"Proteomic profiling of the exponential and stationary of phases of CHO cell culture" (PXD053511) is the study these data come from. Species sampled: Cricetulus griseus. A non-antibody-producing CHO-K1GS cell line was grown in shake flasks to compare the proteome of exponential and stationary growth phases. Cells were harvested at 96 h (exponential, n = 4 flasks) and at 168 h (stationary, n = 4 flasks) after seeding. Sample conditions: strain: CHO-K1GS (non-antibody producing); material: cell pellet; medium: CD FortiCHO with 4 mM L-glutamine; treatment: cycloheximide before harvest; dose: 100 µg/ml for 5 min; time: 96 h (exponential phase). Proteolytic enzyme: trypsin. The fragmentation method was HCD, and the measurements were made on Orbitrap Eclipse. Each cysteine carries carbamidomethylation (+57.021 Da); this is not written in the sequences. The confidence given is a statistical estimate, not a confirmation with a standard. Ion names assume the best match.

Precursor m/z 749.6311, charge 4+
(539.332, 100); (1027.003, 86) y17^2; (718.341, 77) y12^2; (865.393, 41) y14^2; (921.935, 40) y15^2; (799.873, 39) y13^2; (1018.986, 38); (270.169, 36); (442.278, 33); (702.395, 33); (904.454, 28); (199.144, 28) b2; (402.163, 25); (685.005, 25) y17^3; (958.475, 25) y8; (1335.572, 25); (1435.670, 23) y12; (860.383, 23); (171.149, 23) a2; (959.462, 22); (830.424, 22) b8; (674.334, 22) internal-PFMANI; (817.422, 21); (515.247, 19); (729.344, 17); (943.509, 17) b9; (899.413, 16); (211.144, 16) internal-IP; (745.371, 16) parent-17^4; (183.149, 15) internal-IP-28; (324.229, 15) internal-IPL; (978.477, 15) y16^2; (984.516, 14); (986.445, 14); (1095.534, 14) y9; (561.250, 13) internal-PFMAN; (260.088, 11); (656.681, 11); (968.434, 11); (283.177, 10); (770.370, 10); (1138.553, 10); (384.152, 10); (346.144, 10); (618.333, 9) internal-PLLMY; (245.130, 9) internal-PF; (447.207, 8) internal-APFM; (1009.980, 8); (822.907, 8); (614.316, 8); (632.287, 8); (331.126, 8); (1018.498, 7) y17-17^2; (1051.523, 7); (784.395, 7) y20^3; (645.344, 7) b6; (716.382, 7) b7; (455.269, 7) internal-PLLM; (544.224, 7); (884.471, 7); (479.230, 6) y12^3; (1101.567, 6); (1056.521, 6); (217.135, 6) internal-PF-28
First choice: VVAPFMANIPLLMYPQDHPHSQFQSK 90%
Formula: C138H207N35O36S2; Precursor error: +2.3 ppm; Bond coverage: 12 of 25
Looks chimeric with: SGDAAIVDMVPGKPMCVESFSDYPPLGR [z=4] - 260.088 (b3), 331.126 (b4), 402.163 (b5), 442.278 (y4), 515.247 (b6), 539.332 (y5), 614.316 (b7), 702.395 (y6), 729.344 (b8), 817.422 (y7), 860.383 (b9), 904.454 (y8), 1051.523 (y9), 1138.553 (y10)